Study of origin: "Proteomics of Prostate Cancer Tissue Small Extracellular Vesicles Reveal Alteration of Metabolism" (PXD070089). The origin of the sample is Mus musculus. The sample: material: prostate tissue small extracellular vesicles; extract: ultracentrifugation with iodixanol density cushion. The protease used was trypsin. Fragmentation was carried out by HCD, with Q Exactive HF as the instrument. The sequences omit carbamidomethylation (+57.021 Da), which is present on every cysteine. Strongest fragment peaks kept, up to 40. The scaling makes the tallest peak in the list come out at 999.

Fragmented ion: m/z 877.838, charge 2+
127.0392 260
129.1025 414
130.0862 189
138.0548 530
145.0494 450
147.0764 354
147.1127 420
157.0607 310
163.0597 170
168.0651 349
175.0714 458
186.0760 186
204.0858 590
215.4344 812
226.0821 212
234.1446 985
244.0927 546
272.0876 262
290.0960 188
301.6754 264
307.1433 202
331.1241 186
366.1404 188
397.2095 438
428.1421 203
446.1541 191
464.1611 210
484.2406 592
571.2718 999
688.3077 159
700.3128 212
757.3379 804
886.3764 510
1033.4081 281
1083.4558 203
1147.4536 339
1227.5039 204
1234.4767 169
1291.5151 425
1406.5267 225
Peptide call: SSSSDGSNM(+15.99)EGESSYSK 99%
Modifications: oxidation on M9; Chemical formula: C66H103N19O35S; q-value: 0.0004; Protein: Seminal vesicle secretory protein 4 (Svs4, P18419); Protein's organism: Mus musculus; Stretches of unproven order: none
Explained peaks:
mz,ion
571.27,y5
234.14,y2
757.34,y7
484.24,y4
244.09,b3-H2O
886.38,y8
175.07,b2
397.21,y3
1291.52,y12
147.11,y1
129.10,y1-H2O
147.08,a2
1147.45,y10
157.06,b2-H2O
1033.41,y9
272.09,internal SSD-H2O
1406.53,y13
700.31,y6
464.16,b5
1227.50,y12-CH4SO
1083.46,y10-CH4SO
446.15,b5-H2O
130.09,y1-NH3
290.10,internal SSD
331.12,b4-H2O
1234.48,y11